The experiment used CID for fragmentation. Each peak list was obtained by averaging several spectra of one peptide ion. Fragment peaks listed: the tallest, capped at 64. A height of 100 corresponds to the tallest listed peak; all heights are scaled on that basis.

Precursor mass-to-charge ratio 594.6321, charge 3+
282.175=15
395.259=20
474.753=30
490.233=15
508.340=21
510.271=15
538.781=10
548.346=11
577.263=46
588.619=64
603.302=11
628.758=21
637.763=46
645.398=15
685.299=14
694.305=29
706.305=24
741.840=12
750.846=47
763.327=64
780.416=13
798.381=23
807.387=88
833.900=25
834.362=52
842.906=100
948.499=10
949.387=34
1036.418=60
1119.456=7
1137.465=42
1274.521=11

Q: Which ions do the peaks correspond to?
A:
490.233,y3 +WER
577.263,y4 +S
706.305,y5 +E
763.327,y6 +G
834.362,y7 +A
949.387,y8 +D
1036.418,y9 +S
1137.465,y10 +T
1274.521,y11 +H
637.763,y11^2
694.305,y12^2 +L
750.846,y13^2 +L
807.387,y14^2 +I
842.906,y15^2 +A
282.175,b3 +PAI
395.259,b4 +L
508.340,b5 +L
645.398,b6 +H
948.499,b9 +TSD
474.753,b9^2
510.271,b10^2 +A
538.781,b11^2 +G
603.302,b12^2 +E
1119.456,y10-H2O
628.758,y11-H2O^2
685.299,y12-H2O^2
741.840,y13-H2O^2
798.381,y14-H2O^2
833.900,y15-H2O^2
588.619,parent-H2O^3

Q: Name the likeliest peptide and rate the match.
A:
1. PAILLHTSDAGESWER (99%)

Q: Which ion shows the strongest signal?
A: Peak m/z 842.906 -> y15^2: the last 15 residues (AILLHTSDAGESWER), charge 2+.

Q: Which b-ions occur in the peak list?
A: b3, b4, b5, b6, b9, b10, b11 and b12.

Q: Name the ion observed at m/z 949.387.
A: Peak at m/z 949.387, assigned y8: the last 8 residues (DAGESWER), charge 1+.

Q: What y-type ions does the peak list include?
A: y3, y4, y5, y6, y7, y8, y9, y10, y11, y12, y13, y14 and y15.